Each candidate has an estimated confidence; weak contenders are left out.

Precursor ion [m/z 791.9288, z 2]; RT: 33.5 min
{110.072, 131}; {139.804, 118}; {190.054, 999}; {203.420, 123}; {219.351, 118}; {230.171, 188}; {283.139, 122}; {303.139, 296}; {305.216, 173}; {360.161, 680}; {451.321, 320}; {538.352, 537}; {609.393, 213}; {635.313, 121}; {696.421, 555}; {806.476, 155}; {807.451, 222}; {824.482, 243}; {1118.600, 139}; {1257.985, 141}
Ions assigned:
| m/z | ion |
|---|---|
| 451.32 | y1+ +K[TMTpro] |
| 538.35 | y2+ +S |
| 609.39 | y3+ +A |
| 696.42 | y4+ +S |
| 824.48 | y5+ +Q |
| 190.05 | b1+ +[Acetyl]-M[Oxidation] |
| 303.14 | b2+ +I |
| 360.16 | b3+ +G |
| 806.48 | y5-H2O+ |
| 807.45 | y5-NH3+ |
| 305.22 | cleaved tag |
Shortlist:
  [Acetyl]-M[Oxidation]IGVNSVQSASK[TMTpro] (near certain)
Matched intensity: 79%
Bond coverage: 8 of 11
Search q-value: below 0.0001
Species: Mus musculus
Observed mass: 1581.843 Da
Residues the ladder does not order: V4-V7

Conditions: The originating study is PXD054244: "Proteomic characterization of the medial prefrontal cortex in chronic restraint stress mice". Organism(s): Mus musculus. Digestion: trypsin. The peptides were measured on Orbitrap Fusion Lumos.